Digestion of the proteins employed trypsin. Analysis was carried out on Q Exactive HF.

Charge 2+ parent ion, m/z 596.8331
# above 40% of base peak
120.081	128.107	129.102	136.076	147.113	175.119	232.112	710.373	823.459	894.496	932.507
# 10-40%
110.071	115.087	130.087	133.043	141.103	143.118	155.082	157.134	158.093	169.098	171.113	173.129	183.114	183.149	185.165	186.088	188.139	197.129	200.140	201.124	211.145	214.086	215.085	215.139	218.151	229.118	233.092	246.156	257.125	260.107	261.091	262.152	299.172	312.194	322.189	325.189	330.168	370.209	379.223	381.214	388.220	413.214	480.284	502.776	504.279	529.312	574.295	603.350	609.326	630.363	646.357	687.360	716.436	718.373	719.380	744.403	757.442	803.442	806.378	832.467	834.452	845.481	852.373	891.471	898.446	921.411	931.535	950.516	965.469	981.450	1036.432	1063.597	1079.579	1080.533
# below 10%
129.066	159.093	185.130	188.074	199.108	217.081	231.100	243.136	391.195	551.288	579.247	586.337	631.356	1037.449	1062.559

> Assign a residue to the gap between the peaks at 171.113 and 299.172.
The spacing of 128.059 matches glutamine (Q), whose residue mass is 128.059.

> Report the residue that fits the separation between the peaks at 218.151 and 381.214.
Spacing 163.063 -> tyrosine (Y), residue mass 163.063.

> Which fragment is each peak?
* 147.113 = y1
* 218.151 = y2
* 381.214 = y3
* 480.284 = y4
* 609.326 = y5
* 710.373 = y6
* 823.459 = y7
* 894.496 = y8
* 1079.579 = y10
* 171.113 = b2
* 299.172 = b3
* 370.209 = b4
* 129.102 = y1-H2O
* 130.087 = y1-NH3
* 200.140 = y2-H2O
* 201.124 = y2-NH3
* 502.776 = y9-H2O++
* 1062.559 = y10-NH3
* 143.118 = a2
* 257.125 = internal-GQA
* 330.168 = internal-TEV
* 136.076 = Y immonium

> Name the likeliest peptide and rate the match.
LGQALTEVYAK
Match confidence: 99%

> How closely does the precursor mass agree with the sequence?
The m/z calculates to 596.8322, so the error is +1.4 ppm.

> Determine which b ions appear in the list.
b2, b3 and b4.

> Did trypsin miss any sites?
No, none.

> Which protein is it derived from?
Vigilin (HDLBP, Q00341), residues 350 to 360.